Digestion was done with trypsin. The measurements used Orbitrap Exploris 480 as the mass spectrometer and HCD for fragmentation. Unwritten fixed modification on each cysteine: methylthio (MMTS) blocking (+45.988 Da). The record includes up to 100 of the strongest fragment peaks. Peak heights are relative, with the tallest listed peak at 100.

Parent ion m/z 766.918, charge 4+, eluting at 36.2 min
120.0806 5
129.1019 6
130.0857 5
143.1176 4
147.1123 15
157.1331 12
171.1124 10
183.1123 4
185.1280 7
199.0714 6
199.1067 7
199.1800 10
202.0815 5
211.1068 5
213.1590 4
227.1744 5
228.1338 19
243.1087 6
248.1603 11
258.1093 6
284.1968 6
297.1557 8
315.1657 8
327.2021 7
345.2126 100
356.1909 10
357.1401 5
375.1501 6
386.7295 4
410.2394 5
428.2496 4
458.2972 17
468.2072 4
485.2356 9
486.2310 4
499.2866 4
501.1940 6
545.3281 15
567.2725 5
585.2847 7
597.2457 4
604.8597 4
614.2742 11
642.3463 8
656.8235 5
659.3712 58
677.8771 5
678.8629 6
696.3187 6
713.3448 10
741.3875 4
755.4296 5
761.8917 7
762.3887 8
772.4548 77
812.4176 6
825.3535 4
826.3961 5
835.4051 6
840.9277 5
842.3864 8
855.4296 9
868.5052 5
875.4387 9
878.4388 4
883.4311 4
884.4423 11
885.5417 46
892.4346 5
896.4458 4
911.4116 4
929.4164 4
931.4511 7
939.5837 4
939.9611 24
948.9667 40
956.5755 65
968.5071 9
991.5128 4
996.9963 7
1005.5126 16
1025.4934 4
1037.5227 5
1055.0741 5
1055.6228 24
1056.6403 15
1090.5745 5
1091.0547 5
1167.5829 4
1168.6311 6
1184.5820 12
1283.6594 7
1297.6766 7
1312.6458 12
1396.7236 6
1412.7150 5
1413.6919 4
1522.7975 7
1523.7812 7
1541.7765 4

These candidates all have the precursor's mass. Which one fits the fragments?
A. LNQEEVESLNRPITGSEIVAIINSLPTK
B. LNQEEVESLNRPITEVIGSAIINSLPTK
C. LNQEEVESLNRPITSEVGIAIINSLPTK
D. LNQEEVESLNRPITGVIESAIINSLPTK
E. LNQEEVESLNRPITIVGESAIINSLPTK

Choose A, LNQEEVESLNRPITGSEIVAIINSLPTK. Matched b and y ions per candidate: 27 for A, 23 for B, 23 for C, 24 for D and 23 for E.

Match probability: 99%
Ion assignments: [(129.10, "y1-H2O"), (130.09, "y1-NH3"), (143.12, "internal VA-CO"), (147.11, "y1"), (157.13, "internal AI-CO"), (171.11, "internal VA"), (185.13, "internal AI"), (199.11, "internal PT"), (199.18, "internal II-CO"), (202.08, "internal NS"), (211.11, "b2-NH3"), (213.16, "internal IV"), (227.17, "internal II"), (228.13, "b2"), (243.11, "internal NQ"), (248.16, "y2"), (258.11, "internal QE"), (284.20, "internal IVA"), (297.16, "internal SLN-H2O"), (315.17, "internal SLN"), (327.20, "y3-H2O"), (345.21, "y3"), (356.19, "b3"), (375.15, "internal TGSE"), (386.73, "y7(2+)"), (428.25, "internal IINS"), (458.30, "y4"), (468.21, "b4-NH3"), (485.24, "b4"), (501.19, "internal NQEE"), (545.33, "y5"), (585.28, "internal PITGSE"), (597.25, "b5-NH3"), (614.27, "b5"), (642.35, "y6-NH3"), (656.82, "b11(2+)"), (659.37, "y6"), (696.32, "b6-NH3"), (713.34, "b6"), (755.43, "y7-NH3"), (761.89, "b13(2+)"), (762.39, "b13(2+)+i"), (772.45, "y7"), (812.42, "b14(2+)"), (825.35, "b7-NH3"), (840.93, "b15(2+)"), (842.39, "b7"), (868.51, "y8-NH3"), (875.44, "b16-H2O(2+)"), (884.44, "b16(2+)"), (885.54, "y8"), (911.41, "b8-H2O"), (929.42, "b8"), (939.96, "b17-H2O(2+)"), (948.97, "b17(2+)"), (956.58, "y9"), (997.00, "b18-NH3(2+)"), (1005.51, "b18(2+)"), (1090.57, "b20(2+)"), (1312.65, "b11"), (1522.80, "b13")]